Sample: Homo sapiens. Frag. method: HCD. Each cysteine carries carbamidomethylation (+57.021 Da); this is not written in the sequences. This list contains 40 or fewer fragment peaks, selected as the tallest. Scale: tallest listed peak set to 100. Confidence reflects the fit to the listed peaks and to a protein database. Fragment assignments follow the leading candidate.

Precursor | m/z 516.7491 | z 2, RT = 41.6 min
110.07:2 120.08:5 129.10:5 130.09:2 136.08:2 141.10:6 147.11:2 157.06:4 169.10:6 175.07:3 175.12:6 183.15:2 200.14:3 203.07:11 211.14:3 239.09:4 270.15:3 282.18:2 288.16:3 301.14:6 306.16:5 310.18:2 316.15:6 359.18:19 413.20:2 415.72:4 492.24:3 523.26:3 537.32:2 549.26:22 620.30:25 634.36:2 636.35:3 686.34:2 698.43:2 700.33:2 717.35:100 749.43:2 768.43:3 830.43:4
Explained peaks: y_1 +R (175.12) | y_2 +M (306.16) | y_3 +W (492.24) | y_4 +G (549.26) | y_5 +A (620.30) | y_6 +P (717.35) | y_6(2+) (359.18) | y_7 +L (830.43) | y_7(2+) (415.72) | b_2 +SD (203.07) | b_3 +L (316.15) | b_4 +P (413.20) | y_6-NH3 (700.33) | a_2 (175.07) | a_3 (288.16) | int(PA-CO) (141.10) | int(PA) (169.10) | int(LP-CO) (183.15) | int(LP) (211.14) | int(LPA) (282.18)
Candidate: SDLPAGWMR (0.99)
PTMs: none
Theoretical neutral mass: 1031.4859 Da
Mass error: -2.1 ppm
Protein's organism: Homo sapiens
Observed mass: 1031.484 Da
Order not fixed by the main ion series: S1-D2